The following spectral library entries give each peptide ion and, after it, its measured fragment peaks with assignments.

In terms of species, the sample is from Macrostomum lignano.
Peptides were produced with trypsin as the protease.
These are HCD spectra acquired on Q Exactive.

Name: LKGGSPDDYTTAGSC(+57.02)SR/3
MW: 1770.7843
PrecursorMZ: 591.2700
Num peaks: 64
101.071 6
102.055 8
110.072 30
115.087 7
120.081 6
125.097 5
129.097 7
129.102 100
130.086 8
131.082 12
133.043 6 imm(C(cam))
136.076 85 imm(Y)
141.102 8 b(3)-H2O++
145.097 12 int. TA-CO
147.113 6
152.057 6
158.092 7 y(1)-NH3+
159.076 8
167.082 6 int. SP-H2O
169.097 9
171.077 5
173.092 10 int. TA
175.119 19 y(1)+
181.098 4
183.149 12
185.092 11 int. SP
211.144 18
213.088 9 int. PD
234.145 5
242.185 5 b(2)+
251.102 9
262.150 5 y(2)+
324.229 5
328.114 18 int. PDD
330.177 6 int. KGGS
340.163 5
374.151 4
422.180 11 y(3)+
429.688 8
444.710 5
477.243 5
490.112 5
491.179 5 int. PDDY
509.213 9 y(4)+
511.179 5
517.432 5
534.757 7
548.224 6 y(5)-H2O+
553.529 4
566.235 78 y(5)+
585.331 5
637.271 49 y(6)+
721.312 7
738.318 30 y(7)+
752.596 7
770.369 19 b(8)+
803.347 9
839.368 11 y(8)+
858.369 10
971.452 5
1094.941 5
1288.323 4
1703.081 5
1742.377 5
Certainty: firm, 99%

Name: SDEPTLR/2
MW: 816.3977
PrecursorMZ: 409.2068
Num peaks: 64
101.072 9
102.055 18 imm(E)
110.072 7
112.087 3 imm(R-NH3)
115.051 7
120.081 4
129.066 10
129.102 61
130.086 10
131.082 5
136.076 5
141.102 5
147.113 15
155.082 3
156.102 7
157.061 19
157.134 4
158.092 5 y(1)-NH3+
173.092 4
173.129 4
175.072 15 a(2)+
175.119 35 y(1)+
181.097 3
183.113 8
185.056 3 b(2)-H2O+
185.165 10
197.129 27
201.088 8
201.124 100
203.066 21 b(2)+
209.535 3
215.139 18
218.150 8
225.124 5
229.119 11
242.186 8
243.134 3
243.655 7 y(4)++
245.077 3
257.161 3
274.188 5
275.208 11
278.664 3
288.203 5 y(2)+
345.225 9
358.161 3
364.701 3
388.292 4
389.251 8 y(3)+
402.246 4
446.273 15
459.329 8
468.293 3 y(4)-H2O+
469.275 3 y(4)-NH3+
486.304 41 y(4)+
557.304 8
570.362 7
574.332 8
575.313 8
588.372 23
597.336 5 y(5)-H2O+
602.352 3
604.306 10
615.346 9 y(5)+
Certainty: firm, 99%